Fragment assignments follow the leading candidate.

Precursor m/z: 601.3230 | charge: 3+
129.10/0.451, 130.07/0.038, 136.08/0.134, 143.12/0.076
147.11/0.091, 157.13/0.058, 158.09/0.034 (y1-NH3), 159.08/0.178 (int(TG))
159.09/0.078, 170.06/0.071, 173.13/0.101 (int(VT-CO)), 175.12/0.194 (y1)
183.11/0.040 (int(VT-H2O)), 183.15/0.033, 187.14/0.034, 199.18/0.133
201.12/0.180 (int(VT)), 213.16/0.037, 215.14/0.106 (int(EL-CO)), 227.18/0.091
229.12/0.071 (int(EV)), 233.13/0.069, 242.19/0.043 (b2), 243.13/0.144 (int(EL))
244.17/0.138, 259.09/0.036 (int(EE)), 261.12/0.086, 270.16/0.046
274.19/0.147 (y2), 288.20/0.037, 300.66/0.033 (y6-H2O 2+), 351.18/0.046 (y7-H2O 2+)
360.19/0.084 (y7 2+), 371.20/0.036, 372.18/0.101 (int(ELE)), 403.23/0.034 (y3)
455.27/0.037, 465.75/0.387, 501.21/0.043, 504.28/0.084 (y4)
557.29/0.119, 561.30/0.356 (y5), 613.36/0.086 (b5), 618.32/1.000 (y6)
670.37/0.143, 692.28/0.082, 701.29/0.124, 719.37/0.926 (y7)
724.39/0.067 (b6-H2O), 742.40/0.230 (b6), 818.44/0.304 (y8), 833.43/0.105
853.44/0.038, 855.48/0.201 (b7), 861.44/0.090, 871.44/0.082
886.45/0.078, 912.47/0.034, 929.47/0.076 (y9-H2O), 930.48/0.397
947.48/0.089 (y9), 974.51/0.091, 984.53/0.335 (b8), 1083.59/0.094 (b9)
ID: LKELEEIEVTGGTEVR (98%)
Modifications: none
Elemental formula: C77H132N20O29
Calculated monoisotopic mass: 1800.9469 Da
Precursor mass error: +0.1 ppm
Order not shown by the fragments: L1-K2, E3-E5

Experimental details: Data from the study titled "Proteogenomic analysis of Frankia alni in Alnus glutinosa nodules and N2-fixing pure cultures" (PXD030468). The sample originates from Frankia alni. Sample conditions: strain: ACN14a. Peptides were generated by digestion with trypsin. The mass spectrometer was Q Exactive HF.